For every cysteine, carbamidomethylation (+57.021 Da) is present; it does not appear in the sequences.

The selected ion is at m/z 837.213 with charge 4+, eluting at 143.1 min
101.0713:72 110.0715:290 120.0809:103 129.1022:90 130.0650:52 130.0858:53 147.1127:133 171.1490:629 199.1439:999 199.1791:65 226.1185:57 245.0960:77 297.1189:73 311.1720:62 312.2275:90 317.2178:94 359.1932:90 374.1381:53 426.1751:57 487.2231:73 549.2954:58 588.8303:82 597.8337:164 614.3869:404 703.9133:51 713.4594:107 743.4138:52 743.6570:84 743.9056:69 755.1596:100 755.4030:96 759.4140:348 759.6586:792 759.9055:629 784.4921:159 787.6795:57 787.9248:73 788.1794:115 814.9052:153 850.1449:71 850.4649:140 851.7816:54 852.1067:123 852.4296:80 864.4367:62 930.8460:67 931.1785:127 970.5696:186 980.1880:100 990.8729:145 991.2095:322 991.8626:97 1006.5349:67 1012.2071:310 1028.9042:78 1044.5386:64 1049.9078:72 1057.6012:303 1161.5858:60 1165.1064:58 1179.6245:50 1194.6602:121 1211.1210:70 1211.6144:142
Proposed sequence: VVLPMELPIRM[Oxidation]LISSEDVLHSWAVPSLGLK, tentative or VVLPM[Oxidation]ELPIRMLISSEDVLHSWAVPSLGLK, tentative
Localization is not certain.
Ion assignments (top candidate): immonium H = 110.07 | y(1)-H2O = 129.10 | y(1)-NH3 = 130.09 | y(1) = 147.11 | a(2) = 171.15 | b(2) = 199.14 | b(3) = 312.23 | y(3) = 317.22 | y(11)-H2O++ = 588.83 | y(11)++ = 597.83 | y(6) = 614.39 | y(13)++ = 703.91 | y(7) = 713.46 | y(8) = 784.49 | y(28)++++ = 787.68 | y(28)++++ isotope = 787.92 | y(28)++++ 2nd isotope = 788.18 | y(9) = 970.57 | y(27)+++ = 1012.21 | y(28)+++ = 1049.91 | y(10) = 1057.60 | b(21)-H2O++ = 1179.62 | y(11) = 1194.66

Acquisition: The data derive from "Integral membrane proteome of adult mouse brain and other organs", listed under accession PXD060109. Sample organism: Mus musculus. Experimental condition: genotype: wild type; material: heart; extract: integral membrane fraction (carbonate-extracted); time: adult. enzyme=trypsin.